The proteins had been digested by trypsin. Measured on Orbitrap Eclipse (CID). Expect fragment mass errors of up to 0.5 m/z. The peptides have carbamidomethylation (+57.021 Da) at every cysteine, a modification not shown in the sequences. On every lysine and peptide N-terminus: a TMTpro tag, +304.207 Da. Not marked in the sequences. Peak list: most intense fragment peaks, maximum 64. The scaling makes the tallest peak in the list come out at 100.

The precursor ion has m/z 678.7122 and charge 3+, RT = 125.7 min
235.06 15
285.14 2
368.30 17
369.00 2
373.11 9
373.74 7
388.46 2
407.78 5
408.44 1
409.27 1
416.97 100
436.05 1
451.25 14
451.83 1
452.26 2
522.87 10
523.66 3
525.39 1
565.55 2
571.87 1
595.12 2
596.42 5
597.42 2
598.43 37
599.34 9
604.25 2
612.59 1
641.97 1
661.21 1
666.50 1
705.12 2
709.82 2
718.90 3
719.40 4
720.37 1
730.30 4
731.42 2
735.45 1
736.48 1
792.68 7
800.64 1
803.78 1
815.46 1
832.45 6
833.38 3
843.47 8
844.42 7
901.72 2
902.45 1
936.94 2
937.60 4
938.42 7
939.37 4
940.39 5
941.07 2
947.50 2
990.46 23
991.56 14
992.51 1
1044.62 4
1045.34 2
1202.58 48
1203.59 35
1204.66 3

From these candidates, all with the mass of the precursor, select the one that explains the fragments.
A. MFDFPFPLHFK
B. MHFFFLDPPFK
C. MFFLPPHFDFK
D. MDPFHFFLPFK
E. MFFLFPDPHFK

MFFLFPDPHFK, choice E. b and y ions matched: 8 for A, 7 for B, 10 for C, 5 for D and 17 for E.

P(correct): 99%
What each peak is: {"y1+ +K": 451.25, "y2+ +F": 598.43, "y3++ +H": 368.30, "y4+ +P": 832.45, "y4++": 416.97, "y5+ +D": 947.50, "y6+ +P": 1044.62, "y6++": 522.87, "y7++ +F": 596.42, "b3+ +MFF": 730.30, "b4+ +L": 843.47, "b5+ +F": 990.46, "b7+ +PD": 1202.58, "b9++ +PH": 718.90, "y2+ M+1": 599.34, "b3+ M+1": 731.42, "y4+ M+1": 833.38, "b5+ M+1": 991.56, "b7+ M+1": 1203.59}